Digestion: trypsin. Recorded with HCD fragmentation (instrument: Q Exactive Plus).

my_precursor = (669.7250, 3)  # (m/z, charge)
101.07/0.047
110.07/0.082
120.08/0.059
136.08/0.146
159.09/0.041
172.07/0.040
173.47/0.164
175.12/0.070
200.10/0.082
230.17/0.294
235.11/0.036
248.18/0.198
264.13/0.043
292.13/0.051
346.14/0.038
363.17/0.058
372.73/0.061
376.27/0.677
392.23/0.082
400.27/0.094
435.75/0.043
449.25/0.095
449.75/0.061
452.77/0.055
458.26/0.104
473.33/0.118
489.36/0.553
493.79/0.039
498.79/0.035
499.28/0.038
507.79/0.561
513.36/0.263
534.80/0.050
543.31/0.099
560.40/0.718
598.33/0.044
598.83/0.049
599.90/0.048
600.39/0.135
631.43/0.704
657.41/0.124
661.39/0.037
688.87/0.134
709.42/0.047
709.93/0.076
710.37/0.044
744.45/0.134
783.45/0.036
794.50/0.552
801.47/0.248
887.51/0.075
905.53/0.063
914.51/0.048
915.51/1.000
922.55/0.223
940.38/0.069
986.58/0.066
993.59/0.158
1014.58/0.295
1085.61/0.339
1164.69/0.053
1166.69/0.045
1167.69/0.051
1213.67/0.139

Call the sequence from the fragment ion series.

Precursor record: m/z 669.7250 | charge 3+ | neutral mass 2006.153 Da.

The y series goes from the C-terminus, and its starting value is water plus a proton (19.018):
y1 376.27: +357.25 = K(+229.16)
y2 489.36: +113.09 = L/I
y3 560.40: +71.04 = A
y4 631.43: +71.03 = A
y5 794.50: +163.07 = Y
y6 922.55: +128.05 = Q
y7 993.59: +71.04 = A
From the last y ion to the intact peptide (MH+): 1013.57 = an unassigned stretch

From the N-terminus, the b series, with one proton (1.007) as its origin:
b2 400.27: +399.26 = a gap (could be A + V, or G + L/I, after taking off the terminal +229.16, in either order)
b3 513.36: +113.09 = L/I
b4 600.39: +87.03 = S
b5 657.41: +57.02 = G
b6 744.45: +87.04 = S
b7 801.47: +57.02 = G
b8 915.51: +114.04 = N
b9 1014.58: +99.07 = V
b10 1085.61: +71.03 = A
b11 1213.67: +128.06 = Q

What the steps support is [399.26]LSGSGNVAQYAALK(tmt); they leave the rest open. Mass does not tell L from I, so L stands for either.

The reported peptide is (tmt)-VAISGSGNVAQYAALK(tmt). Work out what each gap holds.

399.26 Da is (tmt)-VA, whose residues add up to 399.268.
Whole peptide: calculated 2006.157 Da, measured 2006.153.

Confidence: confident, 99%
Labelled peaks:
- Q immonium, 101.07
- Y immonium, 136.08
- int GN, 172.07
- int AQ, 200.10
- cleaved tag, 230.17
- int YA, 235.11
- int QY-CO, 264.13
- int QY, 292.13
- int AQY, 363.17
- y1+, 376.27
- b2+, 400.27
- y2+, 489.36
- b3+, 513.36
- y3+, 560.40
- b4+, 600.39
- y4+, 631.43
- b5+, 657.41
- b6+, 744.45
- b7-H2O+, 783.45
- y5+, 794.50
- b7+, 801.47
- a8+, 887.51
- y6-NH3+, 905.53
- b8+, 915.51
- y6+, 922.55
- a9+, 986.58
- y7+, 993.59
- b9+, 1014.58
- b10+, 1085.61
- b11+, 1213.67